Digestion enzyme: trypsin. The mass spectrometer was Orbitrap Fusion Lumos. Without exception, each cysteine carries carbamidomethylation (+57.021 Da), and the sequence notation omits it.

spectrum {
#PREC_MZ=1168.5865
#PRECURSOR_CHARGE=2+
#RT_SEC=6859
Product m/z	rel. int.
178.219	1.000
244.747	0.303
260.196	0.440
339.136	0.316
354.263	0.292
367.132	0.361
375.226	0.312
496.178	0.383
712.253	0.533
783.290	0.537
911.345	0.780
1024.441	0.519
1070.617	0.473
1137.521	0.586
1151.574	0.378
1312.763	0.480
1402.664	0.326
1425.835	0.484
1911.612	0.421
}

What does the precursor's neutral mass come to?
The m/z less the proton mass (1.00728), all multiplied by 2, is 2335.158 Da.

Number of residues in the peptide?
Number of residues: 21.

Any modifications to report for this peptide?
Yes. Present: deamidation on N1.

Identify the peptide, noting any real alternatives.
N[Deamidated]GGHETDAQILELNQQLVDLK
Confidence in the match: 98%

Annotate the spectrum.
260.196: y2, 375.226: y3, 1070.617: y9, 1312.763: y11, 1425.835: y12, 367.132: b4, 496.178: b5, 712.253: b7, 783.290: b8, 911.345: b9, 1024.441: b10, 1137.521: b11

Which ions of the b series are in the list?
b4, b5, b7, b8, b9, b10 and b11.

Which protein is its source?
Microtubule-associated protein RP/EB family member 3 (MAPRE3, Q9UPY8), residues 193 to 213.

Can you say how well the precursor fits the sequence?
Theoretical m/z 1168.5901; mass error -3.0 ppm.

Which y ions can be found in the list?
y2, y3, y9, y11 and y12.